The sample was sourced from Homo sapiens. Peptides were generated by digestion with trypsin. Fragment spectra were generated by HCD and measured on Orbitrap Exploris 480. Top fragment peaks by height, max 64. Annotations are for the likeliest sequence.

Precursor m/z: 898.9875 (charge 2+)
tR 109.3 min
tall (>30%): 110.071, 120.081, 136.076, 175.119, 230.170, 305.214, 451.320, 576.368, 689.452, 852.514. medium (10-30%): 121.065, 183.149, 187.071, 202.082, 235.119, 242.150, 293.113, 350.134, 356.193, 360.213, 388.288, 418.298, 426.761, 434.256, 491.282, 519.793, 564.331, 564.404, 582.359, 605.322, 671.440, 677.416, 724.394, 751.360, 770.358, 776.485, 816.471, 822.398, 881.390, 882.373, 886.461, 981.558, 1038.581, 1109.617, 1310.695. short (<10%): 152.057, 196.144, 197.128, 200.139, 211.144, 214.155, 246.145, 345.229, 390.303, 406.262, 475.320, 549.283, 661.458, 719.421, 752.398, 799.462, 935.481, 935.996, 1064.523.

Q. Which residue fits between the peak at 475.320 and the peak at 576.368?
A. The difference is 101.048, which corresponds to threonine (T), residue mass 101.048.

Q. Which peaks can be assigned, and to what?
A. 246.15 y(2) +LN | 418.30 b(1) +[TMTpro]-I | 475.32 b(2) +G | 576.37 b(3) +T | 689.45 b(4) +I | 852.51 b(5) +Y | 981.56 b(6) +E | 1038.58 b(7) +G | 1109.62 b(8) +A | 1310.70 b(10) +SN | 356.19 y(3)-H2O | 671.44 b(4)-H2O | 390.30 a(1) | 661.46 a(4) | 350.13 YEG internal | 136.08 immonium Y | 305.21 tag ion

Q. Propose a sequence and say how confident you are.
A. {"[TMTpro]-IGTIYEGASNIQLN": "99%"}

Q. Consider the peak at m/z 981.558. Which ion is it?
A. The identity of the m/z 981.558 peak is b(6): the first 6 residues (IGTIYE), charge 1+.

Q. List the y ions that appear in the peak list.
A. y2.

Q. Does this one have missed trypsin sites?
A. There are none.